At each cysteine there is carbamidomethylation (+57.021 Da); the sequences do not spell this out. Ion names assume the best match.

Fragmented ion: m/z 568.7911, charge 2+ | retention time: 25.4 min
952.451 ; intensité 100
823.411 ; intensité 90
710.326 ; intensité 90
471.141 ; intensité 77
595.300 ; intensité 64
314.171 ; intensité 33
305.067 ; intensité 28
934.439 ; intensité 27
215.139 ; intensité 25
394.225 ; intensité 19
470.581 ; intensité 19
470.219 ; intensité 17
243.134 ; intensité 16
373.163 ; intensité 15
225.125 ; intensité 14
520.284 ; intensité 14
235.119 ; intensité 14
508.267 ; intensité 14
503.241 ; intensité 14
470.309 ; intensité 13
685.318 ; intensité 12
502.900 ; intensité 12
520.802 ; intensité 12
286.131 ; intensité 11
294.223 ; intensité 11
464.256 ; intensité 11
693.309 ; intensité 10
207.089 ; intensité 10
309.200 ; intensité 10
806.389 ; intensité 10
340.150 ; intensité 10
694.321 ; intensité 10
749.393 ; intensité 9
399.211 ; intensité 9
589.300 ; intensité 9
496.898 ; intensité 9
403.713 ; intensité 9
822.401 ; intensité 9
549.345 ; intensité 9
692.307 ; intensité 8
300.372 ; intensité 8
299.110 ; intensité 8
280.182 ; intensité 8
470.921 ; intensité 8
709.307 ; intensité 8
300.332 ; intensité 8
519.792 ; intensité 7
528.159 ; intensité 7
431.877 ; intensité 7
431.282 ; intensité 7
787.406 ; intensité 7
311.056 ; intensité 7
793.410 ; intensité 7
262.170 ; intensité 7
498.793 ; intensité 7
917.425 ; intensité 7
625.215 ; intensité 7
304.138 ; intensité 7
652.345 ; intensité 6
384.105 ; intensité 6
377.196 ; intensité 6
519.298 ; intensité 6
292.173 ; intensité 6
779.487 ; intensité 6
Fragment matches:
280.182: y2 +EK[Label:2H(4)]
394.225: y3 +N
508.267: y4 +N
595.300: y5 +S
710.326: y6 +D
823.411: y7 +L
952.451: y8 +E
314.171: b3 +ALE
262.170: y2-H2O
377.196: y3-NH3
806.389: y7-NH3
934.439: y8-H2O
215.139: internal LE-CO
225.125: internal LE-H2O
243.134: internal LE
Matches: {"ALELDSNNEK[Label:2H(4)]": "secure"}
Modified residues: a SILAC label on K10
Chemical formula: C46H73[2H]4N13O20
Calculated monoisotopic mass: 1135.5659 Da
Share of listed intensity explained: 49%
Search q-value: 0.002

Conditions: The sample material stems from Homo sapiens. Sample details: strain: Jurkat (CD22BBz CAR clone) co-incubated with NALM6; material: cells; time: 15 min co-incubation; extract: phosphopeptides (TiO2 and Fe-NTA enrichment); fraction: high pH fraction 6. enzyme=trypsin. The instrument in this experiment was Q Exactive HF-X; ions were fragmented by HCD.